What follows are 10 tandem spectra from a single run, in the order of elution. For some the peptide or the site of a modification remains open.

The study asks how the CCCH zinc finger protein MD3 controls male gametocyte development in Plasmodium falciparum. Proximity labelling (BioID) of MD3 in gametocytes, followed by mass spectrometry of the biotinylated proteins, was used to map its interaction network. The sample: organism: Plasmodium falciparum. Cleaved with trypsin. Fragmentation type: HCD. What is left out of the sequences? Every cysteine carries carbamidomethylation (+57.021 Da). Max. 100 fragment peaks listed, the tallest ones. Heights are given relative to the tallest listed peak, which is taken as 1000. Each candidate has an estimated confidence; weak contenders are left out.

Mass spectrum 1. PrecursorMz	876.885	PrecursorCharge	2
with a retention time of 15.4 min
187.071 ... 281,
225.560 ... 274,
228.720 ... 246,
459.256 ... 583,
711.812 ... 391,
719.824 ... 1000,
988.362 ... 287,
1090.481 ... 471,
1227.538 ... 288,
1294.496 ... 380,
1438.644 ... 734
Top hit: DAQPNHDLENCPNTK
Certainty: 90%
Peak assignments: b(2) at 187.07; y(4) at 459.26; y(12)++ at 719.82; y(9) at 1090.48; y(10) at 1227.54; b(11) at 1294.50; y(12) at 1438.64

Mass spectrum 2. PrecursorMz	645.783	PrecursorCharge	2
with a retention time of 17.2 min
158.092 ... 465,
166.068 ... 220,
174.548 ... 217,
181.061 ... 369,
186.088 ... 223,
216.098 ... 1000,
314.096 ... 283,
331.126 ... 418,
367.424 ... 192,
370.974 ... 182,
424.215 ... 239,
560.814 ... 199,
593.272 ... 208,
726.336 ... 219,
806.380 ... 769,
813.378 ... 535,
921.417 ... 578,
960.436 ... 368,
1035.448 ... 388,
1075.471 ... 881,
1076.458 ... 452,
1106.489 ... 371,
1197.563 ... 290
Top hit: SQDFSSNTNYK
Certainty: 99%
Peak assignments: b(2) at 216.10; b(3)-NH3 at 314.10; b(3) at 331.13; y(3) at 424.22; y(10)-H2O++ at 593.27; y(6) at 726.34; y(7) at 813.38; y(8) at 960.44; y(9) at 1075.47

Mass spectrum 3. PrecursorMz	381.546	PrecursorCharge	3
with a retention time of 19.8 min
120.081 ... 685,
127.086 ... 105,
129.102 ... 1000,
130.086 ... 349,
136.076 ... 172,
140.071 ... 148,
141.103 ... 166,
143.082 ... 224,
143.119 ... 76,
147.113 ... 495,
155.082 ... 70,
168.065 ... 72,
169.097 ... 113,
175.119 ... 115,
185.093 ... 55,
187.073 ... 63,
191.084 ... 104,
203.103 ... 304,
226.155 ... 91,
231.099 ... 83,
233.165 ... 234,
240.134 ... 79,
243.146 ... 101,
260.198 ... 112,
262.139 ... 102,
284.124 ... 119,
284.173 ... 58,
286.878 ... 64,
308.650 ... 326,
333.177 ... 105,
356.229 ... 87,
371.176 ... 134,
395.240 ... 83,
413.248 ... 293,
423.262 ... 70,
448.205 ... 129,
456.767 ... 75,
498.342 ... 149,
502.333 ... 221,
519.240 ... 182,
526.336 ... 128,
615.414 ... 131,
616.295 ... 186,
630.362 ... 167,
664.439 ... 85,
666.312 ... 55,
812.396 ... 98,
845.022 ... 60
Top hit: KGIGGIPADADK as its M+1 isotope
Certainty: 99%
Peak assignments: y(1)-H2O at 129.10; y(1)-NH3 at 130.09; b(3)-H2O++ at 141.10; y(1) at 147.11; b(2)-NH3 at 169.10; y(2) at 262.14; int PAD at 284.12; y(6)++ at 308.65; y(3) at 333.18; b(4) at 356.23; b(5)-H2O at 395.24; b(5) at 413.25; y(4) at 448.21; a(6) at 498.34; y(5) at 519.24; b(6) at 526.34; y(6) at 616.30

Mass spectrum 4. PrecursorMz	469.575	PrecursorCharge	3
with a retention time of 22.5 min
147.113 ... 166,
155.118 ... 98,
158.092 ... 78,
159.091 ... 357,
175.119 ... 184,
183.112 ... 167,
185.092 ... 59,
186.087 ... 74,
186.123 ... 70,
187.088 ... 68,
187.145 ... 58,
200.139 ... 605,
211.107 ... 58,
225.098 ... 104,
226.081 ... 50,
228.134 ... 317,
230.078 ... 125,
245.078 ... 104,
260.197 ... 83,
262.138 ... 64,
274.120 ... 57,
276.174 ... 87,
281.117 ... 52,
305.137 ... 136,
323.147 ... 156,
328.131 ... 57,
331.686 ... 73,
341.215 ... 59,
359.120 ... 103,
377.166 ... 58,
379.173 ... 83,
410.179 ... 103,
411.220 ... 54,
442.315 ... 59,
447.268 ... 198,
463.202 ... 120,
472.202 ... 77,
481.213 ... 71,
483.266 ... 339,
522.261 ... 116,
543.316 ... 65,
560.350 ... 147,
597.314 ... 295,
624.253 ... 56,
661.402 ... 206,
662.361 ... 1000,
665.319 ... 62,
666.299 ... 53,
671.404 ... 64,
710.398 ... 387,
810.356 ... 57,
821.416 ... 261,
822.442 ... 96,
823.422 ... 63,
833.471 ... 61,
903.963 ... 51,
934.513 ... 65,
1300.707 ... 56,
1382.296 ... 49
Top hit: INDELCTISGKR as its M+1 isotope
Certainty: 99%
Peak assignments: y(1)-NH3 at 158.09; y(1) at 175.12; a(2) at 200.14; b(2)-NH3 at 211.11; b(2) at 228.13; int NDE at 359.12; y(7)++ at 411.22; y(4) at 447.27; b(4) at 472.20; y(5)-NH3 at 543.32; y(5) at 560.35; y(6) at 661.40; y(7) at 821.42; y(8) at 934.51

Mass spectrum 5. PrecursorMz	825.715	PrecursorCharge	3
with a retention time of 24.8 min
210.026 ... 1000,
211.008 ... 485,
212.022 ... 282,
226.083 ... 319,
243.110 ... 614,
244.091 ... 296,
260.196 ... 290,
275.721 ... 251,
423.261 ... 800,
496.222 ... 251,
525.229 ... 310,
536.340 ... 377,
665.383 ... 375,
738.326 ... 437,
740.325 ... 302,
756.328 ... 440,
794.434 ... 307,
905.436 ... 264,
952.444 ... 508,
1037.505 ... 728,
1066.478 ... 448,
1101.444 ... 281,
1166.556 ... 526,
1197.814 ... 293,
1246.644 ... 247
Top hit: NQSTHSTPVNNEEDQEELYIK
Certainty: 99%
Peak assignments: b(2)-NH3 at 226.08; b(2) at 243.11; int NE at 244.09; y(2) at 260.20; y(3) at 423.26; b(10)-NH3++ at 525.23; y(4) at 536.34; y(5) at 665.38; b(7)-H2O at 738.33; b(7) at 756.33; y(6) at 794.43; b(9) at 952.44; y(8) at 1037.51; b(10) at 1066.48; y(9) at 1166.56

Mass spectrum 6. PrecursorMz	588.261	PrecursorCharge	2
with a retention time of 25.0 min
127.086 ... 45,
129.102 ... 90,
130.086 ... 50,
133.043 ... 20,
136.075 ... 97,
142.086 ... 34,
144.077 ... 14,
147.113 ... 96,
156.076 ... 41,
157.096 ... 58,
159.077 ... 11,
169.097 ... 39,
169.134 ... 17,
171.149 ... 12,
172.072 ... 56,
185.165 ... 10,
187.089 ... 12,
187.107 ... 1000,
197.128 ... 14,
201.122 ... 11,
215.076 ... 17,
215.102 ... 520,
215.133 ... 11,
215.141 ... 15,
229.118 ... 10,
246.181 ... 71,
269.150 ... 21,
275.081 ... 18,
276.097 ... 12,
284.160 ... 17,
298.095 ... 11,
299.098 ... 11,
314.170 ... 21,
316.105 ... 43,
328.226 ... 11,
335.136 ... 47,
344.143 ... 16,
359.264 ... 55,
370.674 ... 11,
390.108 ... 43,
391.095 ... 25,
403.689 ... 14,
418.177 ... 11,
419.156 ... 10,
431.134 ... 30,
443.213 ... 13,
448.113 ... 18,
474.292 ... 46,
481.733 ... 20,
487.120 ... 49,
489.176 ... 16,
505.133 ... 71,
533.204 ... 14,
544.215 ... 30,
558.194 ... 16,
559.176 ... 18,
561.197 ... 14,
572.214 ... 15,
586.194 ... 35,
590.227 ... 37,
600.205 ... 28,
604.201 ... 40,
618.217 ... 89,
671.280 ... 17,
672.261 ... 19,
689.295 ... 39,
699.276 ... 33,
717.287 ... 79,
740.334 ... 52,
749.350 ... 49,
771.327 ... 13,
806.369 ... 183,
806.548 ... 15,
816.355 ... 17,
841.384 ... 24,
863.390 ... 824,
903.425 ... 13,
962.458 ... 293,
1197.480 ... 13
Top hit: NGYTPVLDCH
Certainty: 90%
Peak assignments: immonium C(cam) at 133.04; immonium Y at 136.08; a(2) at 144.08; y(1) at 156.08; b(2) at 172.07; y(2)-H2O at 298.10; y(2) at 316.11; b(3) at 335.14; y(6)++ at 370.67; b(4)-H2O at 418.18; b(4)-NH3 at 419.16; y(3) at 431.13; y(4) at 544.22; y(6) at 740.33; y(7) at 841.38

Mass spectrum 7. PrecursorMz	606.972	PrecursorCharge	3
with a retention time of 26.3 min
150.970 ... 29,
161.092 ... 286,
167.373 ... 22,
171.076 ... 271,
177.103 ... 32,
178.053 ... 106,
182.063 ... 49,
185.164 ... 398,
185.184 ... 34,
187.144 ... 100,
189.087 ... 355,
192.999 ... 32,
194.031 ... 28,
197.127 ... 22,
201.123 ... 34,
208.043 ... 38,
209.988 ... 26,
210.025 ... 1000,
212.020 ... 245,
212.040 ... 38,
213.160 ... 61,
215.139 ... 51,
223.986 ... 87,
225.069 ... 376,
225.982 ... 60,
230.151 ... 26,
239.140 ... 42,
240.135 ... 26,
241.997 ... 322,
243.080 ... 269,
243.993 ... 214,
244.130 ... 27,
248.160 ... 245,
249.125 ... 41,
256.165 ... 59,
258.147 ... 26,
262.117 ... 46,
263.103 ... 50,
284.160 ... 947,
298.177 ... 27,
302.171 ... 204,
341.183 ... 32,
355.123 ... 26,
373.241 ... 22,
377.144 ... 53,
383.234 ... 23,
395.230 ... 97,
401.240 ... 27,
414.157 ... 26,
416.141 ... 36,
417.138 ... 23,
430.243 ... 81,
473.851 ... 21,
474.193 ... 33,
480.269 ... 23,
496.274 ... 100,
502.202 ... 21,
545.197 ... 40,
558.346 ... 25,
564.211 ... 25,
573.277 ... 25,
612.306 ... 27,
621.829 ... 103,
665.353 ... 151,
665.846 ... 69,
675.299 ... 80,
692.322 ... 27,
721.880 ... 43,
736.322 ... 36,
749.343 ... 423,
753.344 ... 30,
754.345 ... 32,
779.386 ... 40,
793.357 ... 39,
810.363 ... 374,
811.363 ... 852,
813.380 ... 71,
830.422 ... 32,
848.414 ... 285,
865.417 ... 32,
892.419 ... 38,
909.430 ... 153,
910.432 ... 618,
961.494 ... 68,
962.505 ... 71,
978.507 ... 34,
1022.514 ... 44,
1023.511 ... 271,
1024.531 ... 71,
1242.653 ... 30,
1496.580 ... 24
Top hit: GGFDISPDKTNEKPWK
Certainty: 50%
Peak assignments: b(3) at 262.12; b(4) at 377.14; y(3) at 430.24; y(4) at 558.35; y(10)++ at 621.83; y(11)++ at 665.35; y(12)++ at 721.88; y(13)++ at 779.39; y(10) at 1242.65

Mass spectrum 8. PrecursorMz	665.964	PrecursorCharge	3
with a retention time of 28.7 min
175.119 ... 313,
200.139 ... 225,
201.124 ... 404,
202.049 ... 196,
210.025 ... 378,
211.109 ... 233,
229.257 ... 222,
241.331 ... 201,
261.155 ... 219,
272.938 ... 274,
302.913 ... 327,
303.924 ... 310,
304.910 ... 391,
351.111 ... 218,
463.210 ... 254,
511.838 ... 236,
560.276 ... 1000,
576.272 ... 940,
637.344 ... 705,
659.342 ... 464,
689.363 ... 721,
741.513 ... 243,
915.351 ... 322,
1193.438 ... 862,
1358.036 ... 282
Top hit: SDMIHDDTYDIINSNNK as its M+1 isotope
Certainty: 90%
Peak assignments: y(2) at 261.16; y(5) at 576.27; y(6) at 689.36; b(8) at 915.35; b(10) at 1193.44

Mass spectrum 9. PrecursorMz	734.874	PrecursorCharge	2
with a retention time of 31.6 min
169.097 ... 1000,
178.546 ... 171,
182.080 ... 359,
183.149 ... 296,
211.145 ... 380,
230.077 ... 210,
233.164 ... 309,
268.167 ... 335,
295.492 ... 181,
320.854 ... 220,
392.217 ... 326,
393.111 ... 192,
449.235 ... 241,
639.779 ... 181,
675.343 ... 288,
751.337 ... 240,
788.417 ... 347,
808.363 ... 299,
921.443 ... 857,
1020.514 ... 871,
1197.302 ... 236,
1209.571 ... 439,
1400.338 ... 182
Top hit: VEAADHQGIVPAVY
Certainty: 90%
Peak assignments: y(1) at 182.08; int VPA at 268.17; y(4) at 449.24; b(7) at 751.34; b(8) at 808.36; b(9) at 921.44; b(10) at 1020.51

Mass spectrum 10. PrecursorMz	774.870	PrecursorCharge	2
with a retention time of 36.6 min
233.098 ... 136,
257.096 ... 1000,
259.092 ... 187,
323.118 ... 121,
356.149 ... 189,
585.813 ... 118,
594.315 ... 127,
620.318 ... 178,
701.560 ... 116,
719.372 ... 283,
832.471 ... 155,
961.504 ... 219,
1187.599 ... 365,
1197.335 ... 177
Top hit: EMTPEEIVNSRPF
Certainty: 90%
Peak assignments: a(2) at 233.10; int EE at 259.09; y(10)++ at 594.32; y(5) at 620.32; y(6) at 719.37; y(7) at 832.47; y(8) at 961.50; y(10) at 1187.60